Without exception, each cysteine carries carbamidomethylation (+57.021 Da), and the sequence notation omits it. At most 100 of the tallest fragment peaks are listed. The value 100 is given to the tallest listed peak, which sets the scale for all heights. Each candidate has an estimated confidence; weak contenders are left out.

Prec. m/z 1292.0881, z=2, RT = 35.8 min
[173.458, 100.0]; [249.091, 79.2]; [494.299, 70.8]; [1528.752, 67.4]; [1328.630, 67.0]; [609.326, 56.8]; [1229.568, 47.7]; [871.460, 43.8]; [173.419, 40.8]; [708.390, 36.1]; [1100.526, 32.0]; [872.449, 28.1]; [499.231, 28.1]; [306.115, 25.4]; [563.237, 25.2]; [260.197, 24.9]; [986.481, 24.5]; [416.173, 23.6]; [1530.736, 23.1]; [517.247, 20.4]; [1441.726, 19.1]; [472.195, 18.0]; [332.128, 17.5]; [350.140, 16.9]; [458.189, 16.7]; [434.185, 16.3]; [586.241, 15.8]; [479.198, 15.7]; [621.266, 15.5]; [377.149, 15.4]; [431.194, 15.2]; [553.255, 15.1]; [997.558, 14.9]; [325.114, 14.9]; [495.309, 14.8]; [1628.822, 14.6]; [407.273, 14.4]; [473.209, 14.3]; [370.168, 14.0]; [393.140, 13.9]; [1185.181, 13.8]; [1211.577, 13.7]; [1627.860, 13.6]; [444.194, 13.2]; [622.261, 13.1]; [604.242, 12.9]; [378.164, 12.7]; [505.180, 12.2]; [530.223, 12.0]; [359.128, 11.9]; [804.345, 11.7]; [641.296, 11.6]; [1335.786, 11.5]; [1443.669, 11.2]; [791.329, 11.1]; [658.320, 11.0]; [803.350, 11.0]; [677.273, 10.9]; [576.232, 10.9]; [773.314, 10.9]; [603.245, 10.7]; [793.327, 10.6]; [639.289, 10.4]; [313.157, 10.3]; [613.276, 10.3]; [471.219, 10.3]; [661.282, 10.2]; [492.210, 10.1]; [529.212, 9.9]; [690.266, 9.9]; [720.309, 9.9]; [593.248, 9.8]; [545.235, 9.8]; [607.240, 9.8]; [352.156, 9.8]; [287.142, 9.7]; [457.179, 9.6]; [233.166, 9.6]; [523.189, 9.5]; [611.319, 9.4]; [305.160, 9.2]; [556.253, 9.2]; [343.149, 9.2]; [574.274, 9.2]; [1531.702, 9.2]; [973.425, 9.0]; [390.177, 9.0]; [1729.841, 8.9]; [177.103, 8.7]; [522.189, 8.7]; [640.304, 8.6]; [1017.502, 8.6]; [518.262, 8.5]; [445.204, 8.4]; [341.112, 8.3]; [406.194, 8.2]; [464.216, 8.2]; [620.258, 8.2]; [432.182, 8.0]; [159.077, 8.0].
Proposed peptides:
1) M(+15.99)TGAGFGGCTVSIVENDYVDSFIK (near certain, 99%)
Formula: C112H171N27O39S2; Calculated mass: 2582.1669 Da; Precursor error: -2.0 ppm; Explained intensity: 41%; Bonds covered: 15 of 23; Organism: Fusobacterium nucleatum; Measured neutral mass: 2582.162 Da
Peak identities:
ion	m/z
b2	249.091
y4	494.299
y13	1528.752
y11	1328.630
y5	609.326
y10	1229.568
y7	871.460
y6	708.390
y9	1100.526
b3	306.115
b6-H2O	563.237
y2	260.197
y8	986.481
y12	1441.726
int(VEND)	458.189
b4	377.149
y3	407.273
int(NDY)	393.140
y10-H2O	1211.577
int(DYV)	378.164
b8-H2O	677.273
int(NDYV)	492.210
b7-H2O	620.258

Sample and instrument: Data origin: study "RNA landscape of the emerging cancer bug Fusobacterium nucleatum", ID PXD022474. Species sampled: Fusobacterium nucleatum subsp. nucleatum ATCC 23726. The sample: strain: ATCC 23726. Proteolytic enzyme: trypsin. Data were collected with HCD fragmentation on Orbitrap Fusion.